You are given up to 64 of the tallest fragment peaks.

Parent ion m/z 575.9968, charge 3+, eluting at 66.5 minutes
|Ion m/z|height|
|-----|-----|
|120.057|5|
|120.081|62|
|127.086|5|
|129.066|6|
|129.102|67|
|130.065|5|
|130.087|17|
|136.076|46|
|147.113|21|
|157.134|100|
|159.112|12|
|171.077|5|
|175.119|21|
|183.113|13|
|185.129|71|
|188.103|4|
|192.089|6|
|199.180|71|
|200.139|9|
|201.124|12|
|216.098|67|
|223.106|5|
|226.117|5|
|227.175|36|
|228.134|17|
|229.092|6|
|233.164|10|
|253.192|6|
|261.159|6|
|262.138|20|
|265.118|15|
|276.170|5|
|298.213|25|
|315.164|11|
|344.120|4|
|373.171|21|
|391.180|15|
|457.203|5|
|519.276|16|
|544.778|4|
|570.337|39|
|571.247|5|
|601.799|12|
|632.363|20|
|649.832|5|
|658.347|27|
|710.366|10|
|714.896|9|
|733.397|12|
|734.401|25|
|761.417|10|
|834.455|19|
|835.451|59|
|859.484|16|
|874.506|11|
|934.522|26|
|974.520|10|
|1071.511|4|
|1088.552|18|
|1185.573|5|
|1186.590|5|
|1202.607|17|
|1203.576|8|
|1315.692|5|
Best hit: ALLLLNNN[Deamidated]NILKEDK 0.90 or ALLLLNN[Deamidated]NNILKEDK 0.05
The doubt is over which residue is modified.
Modifications: deamidation on N8
Elemental formula: C76H132N20O25
Matched intensity: 43%
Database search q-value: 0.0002
Protein match: NTR domain-containing protein (DPMN_128611, A0A9D4JWL6)
Residues: 59-73
Species: Dreissena polymorpha
Neutral mass: 1724.969 Da
Stretches of unproven order: A1-L2, N9-I10
Ion assignments (first sequence):
m/z 147.113: y1
m/z 262.138: y2
m/z 391.180: y3
m/z 519.276: y4
m/z 632.363: y5
m/z 859.484: y7
m/z 974.520: y8
m/z 1088.552: y9
m/z 544.778: y9++
m/z 1202.607: y10
m/z 601.799: y10++
m/z 1315.692: y11
m/z 658.347: y11++
m/z 714.896: y12++
m/z 185.129: b2
m/z 298.213: b3
m/z 129.102: y1-H2O
m/z 130.087: y1-NH3
m/z 373.171: y3-H2O
m/z 1071.511: y9-NH3
m/z 1185.573: y10-NH3
m/z 649.832: y11-NH3++
m/z 157.134: a2
m/z 344.120: int NNN[Deamidated]
m/z 457.203: int LNNN[Deamidated]

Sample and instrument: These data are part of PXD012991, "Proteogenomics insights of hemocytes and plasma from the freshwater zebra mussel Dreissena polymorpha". The sample was prepared from Dreissena polymorpha. Proteins were cut into peptides with trypsin. Measurements were performed with Q Exactive as the instrument.